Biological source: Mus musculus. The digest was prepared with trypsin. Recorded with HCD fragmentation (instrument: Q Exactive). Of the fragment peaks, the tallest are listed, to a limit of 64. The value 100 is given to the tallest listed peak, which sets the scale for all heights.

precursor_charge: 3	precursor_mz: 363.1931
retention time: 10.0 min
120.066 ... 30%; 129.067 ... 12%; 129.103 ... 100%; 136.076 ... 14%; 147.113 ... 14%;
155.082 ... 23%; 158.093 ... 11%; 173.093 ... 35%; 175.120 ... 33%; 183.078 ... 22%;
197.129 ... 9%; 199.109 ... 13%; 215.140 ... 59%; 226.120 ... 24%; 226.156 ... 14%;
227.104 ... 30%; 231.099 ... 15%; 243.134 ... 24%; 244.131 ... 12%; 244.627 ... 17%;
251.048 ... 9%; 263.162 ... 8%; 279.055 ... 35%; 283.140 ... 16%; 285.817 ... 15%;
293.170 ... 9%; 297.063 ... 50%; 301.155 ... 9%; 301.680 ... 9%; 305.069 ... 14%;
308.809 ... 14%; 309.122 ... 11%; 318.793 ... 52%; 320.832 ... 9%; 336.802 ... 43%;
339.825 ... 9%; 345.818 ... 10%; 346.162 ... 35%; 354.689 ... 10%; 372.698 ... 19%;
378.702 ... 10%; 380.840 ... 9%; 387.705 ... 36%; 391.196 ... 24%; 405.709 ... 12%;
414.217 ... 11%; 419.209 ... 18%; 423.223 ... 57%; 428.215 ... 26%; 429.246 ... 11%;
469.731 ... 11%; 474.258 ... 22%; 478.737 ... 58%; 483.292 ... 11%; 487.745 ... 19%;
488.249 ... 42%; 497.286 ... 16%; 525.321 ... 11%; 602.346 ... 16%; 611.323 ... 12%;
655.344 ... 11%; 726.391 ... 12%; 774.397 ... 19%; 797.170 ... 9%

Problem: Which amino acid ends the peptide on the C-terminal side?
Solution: It is threonine (T).

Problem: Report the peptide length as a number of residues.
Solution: The peptide has 10 residues.

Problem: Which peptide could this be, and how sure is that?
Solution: LEAGDKKPET
How sure: secure

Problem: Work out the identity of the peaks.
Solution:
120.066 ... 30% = y_1; 129.067 ... 12% = unknown; 129.103 ... 100% = unknown; 136.076 ... 14% = unknown; 147.113 ... 14% = unknown;
155.082 ... 23% = unknown; 158.093 ... 11% = unknown; 173.093 ... 35% = unknown; 175.120 ... 33% = unknown; 183.078 ... 22% = unknown;
197.129 ... 9% = unknown; 199.109 ... 13% = unknown; 215.140 ... 59% = a_2; 226.120 ... 24% = unknown; 226.156 ... 14% = unknown;
227.104 ... 30% = unknown; 231.099 ... 15% = y_2-H2O; 243.134 ... 24% = b_2; 244.131 ... 12% = unknown; 244.627 ... 17% = unknown;
251.048 ... 9% = unknown; 263.162 ... 8% = unknown; 279.055 ... 35% = unknown; 283.140 ... 16% = unknown; 285.817 ... 15% = unknown;
293.170 ... 9% = y_5-NH3²⁺; 297.063 ... 50% = unknown; 301.155 ... 9% = unknown; 301.680 ... 9% = y_5²⁺; 305.069 ... 14% = unknown;
308.809 ... 14% = unknown; 309.122 ... 11% = unknown; 318.793 ... 52% = unknown; 320.832 ... 9% = unknown; 336.802 ... 43% = unknown;
339.825 ... 9% = unknown; 345.818 ... 10% = unknown; 346.162 ... 35% = y_3; 354.689 ... 10% = unknown; 372.698 ... 19% = unknown;
378.702 ... 10% = y_7-H2O²⁺; 380.840 ... 9% = unknown; 387.705 ... 36% = y_7²⁺; 391.196 ... 24% = unknown; 405.709 ... 12% = unknown;
414.217 ... 11% = y_8-H2O²⁺; 419.209 ... 18% = unknown; 423.223 ... 57% = y_8²⁺; 428.215 ... 26% = unknown; 429.246 ... 11% = internal GDKK;
469.731 ... 11% = unknown; 474.258 ... 22% = y_4; 478.737 ... 58% = y_9-H2O²⁺; 483.292 ... 11% = internal KKPE; 487.745 ... 19% = y_9²⁺;
488.249 ... 42% = unknown; 497.286 ... 16% = unknown; 525.321 ... 11% = unknown; 602.346 ... 16% = y_5; 611.323 ... 12% = unknown;
655.344 ... 11% = unknown; 726.391 ... 12% = unknown; 774.397 ... 19% = y_7; 797.170 ... 9% = unknown

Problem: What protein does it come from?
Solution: NADH dehydrogenase [ubiquinone] iron-sulfur protein 3, mitochondrial (Ndufs3, Q9DCT2), residues 253 to 262.

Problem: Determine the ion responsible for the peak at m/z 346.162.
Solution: That peak, m/z 346.162, is y_3: the last 3 residues (PET), charge 1+.

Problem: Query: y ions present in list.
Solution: y1, y3, y4, y5, y7, y8 and y9.

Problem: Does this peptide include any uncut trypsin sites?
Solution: Yes: after K6 (1 in all).